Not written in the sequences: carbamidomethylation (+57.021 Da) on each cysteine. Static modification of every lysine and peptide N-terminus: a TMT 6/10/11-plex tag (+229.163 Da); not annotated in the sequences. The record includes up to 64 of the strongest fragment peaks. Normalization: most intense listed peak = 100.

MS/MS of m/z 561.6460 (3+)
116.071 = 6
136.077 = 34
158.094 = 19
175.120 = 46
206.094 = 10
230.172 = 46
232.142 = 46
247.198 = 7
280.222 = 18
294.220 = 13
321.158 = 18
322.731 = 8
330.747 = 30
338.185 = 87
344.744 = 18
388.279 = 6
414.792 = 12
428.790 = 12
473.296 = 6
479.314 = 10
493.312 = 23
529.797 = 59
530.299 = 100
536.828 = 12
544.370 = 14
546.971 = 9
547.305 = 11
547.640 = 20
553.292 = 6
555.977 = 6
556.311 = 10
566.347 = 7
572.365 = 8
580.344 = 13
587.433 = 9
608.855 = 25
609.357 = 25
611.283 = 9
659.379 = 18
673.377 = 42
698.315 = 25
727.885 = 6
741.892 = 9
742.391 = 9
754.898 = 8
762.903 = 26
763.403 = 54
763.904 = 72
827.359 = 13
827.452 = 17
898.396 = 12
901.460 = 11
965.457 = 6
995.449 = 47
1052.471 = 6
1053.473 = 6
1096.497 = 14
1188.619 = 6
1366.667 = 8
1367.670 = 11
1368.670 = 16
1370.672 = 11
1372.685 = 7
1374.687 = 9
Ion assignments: 136.077 imm(Y); 158.094 y1-NH3; 175.120 y1; 230.172 whole tag; 294.220 b1(2+); 321.158 y2-NH3; 338.185 y2; 344.744 b2(2+); 428.790 b4(2+); 493.312 b5(2+); 536.828 b6(2+); 580.344 b7(2+); 587.433 b1; 608.855 b8(2+); 609.357 b8(2+) M+1; 611.283 y5; 673.377 b9(2+); 698.315 y6; 827.359 y7; 898.396 y8; 995.449 y9; 1096.497 y10
Proposed peptides: {"KTPAESSGEYR": "99%"}
Elemental formula: C67[13C]8H121N17[15N]2O24 | Precursor mass error: +7.2 ppm | Backbone bonds with an ion: 10 of 10 | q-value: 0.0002 | Order taken from the database: none

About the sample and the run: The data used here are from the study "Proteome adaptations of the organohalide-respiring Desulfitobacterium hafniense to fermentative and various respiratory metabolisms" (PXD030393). The sample was prepared from Desulfitobacterium hafniense DCB-2. The protein sample was treated with trypsin for digestion. Precursors were fragmented using HCD; instrument: Orbitrap Fusion Lumos.